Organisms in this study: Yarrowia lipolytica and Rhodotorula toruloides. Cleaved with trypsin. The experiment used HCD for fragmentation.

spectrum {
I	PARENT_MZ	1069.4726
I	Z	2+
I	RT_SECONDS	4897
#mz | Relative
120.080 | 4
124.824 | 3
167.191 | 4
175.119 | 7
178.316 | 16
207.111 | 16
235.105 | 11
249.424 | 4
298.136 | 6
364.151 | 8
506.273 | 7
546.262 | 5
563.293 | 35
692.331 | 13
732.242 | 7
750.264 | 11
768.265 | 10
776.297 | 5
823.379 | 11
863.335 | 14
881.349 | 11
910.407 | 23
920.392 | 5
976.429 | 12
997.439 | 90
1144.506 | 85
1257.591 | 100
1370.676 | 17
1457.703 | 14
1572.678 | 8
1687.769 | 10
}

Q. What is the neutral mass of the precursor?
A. First m/z − 1.00728, then × 2: 2136.931 Da.

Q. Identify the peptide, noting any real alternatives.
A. SFESDDSILFSSMEGPAYR
Confidence in the match: 0.99

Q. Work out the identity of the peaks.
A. 120.080 -> immonium F, 175.119 -> y1, 207.111 -> a2, 235.105 -> b2, 364.151 -> b3, 506.273 -> y4, 546.262 -> y5-NH3, 563.293 -> y5, 692.331 -> y6, 750.264 -> b7-H2O, 768.265 -> b7, 823.379 -> y7, 863.335 -> b8-H2O, 881.349 -> b8, 910.407 -> y8, 976.429 -> b9-H2O, 997.439 -> y9, 1144.506 -> y10, 1257.591 -> y11, 1370.676 -> y12, 1457.703 -> y13, 1687.769 -> y15

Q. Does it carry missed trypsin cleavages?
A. Zero.

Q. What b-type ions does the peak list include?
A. b2, b3, b7 and b8.

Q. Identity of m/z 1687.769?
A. Peak at m/z 1687.769, assigned y15: the last 15 residues (DDSILFSSMEGPAYR), charge 1+.

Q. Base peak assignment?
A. m/z 1257.591 is identified as y11, representing the last 11 residues (LFSSMEGPAYR), charge 1+.